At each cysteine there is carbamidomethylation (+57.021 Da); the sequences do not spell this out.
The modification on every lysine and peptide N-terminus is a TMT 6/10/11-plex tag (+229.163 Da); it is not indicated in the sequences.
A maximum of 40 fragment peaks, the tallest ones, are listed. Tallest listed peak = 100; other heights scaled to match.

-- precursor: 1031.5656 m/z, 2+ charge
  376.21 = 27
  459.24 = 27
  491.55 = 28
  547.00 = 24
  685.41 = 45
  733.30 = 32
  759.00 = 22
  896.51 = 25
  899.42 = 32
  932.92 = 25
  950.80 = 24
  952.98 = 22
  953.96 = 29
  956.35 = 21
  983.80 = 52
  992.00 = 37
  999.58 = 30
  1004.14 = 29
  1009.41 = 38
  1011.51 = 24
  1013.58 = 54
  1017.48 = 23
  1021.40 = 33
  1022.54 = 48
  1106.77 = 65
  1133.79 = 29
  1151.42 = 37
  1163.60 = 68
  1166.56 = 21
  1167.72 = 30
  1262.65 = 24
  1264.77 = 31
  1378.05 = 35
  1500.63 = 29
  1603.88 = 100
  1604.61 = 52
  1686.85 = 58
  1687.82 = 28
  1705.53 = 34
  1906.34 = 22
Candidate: QTPEITGPIYGNADK
Match probability: 0.99
Modified residues: only the fixed ones
Elemental formula: C86[13C]8H150N20[15N]2O29
Theoretical neutral mass: 2061.1148 Da
Matched intensity: 54%
Cleavages seen: 11 of 14
Protein match: L-type lectin-like domain-containing protein (PAPYR_3401, A0ABQ8URN2)
Protein positions: 115-129
Organism: Paratrimastix pyriformis
Measured neutral mass: 2061.117 Da
Marked peaks:
| m/z | ion |
|---|---|
| 1603.88 | y13 |
| 1163.60 | y9 |
| 1106.77 | y8 |
| 1686.85 | b14 |
| 1022.54 | parent-H2O^2 |
| 685.41 | b4 |
| 1009.41 | y7 |
| 1378.05 | y11 |
| 733.30 | y5 |
| 899.42 | b6 |
| 1264.77 | y10 |
| 1500.63 | b12 |
| 1687.82 | b14 M+1 |
| 491.55 | y2 |
| 459.24 | b2 |
| 376.21 | y1 |
| 896.51 | y6 |
| 956.35 | b7 |
| 1166.56 | b9 |

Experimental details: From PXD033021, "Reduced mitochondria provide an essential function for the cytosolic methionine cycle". Sample source (organism): Paratrimastix pyriformis. Experimental condition: material: cells; tmt channels: differential centrifugation subcellular fractions (LOPIT). The protease used was trypsin. The fragmentation method was CID, and the measurements were made on Orbitrap Fusion. The fragment scans are low resolution (about ±0.5 m/z).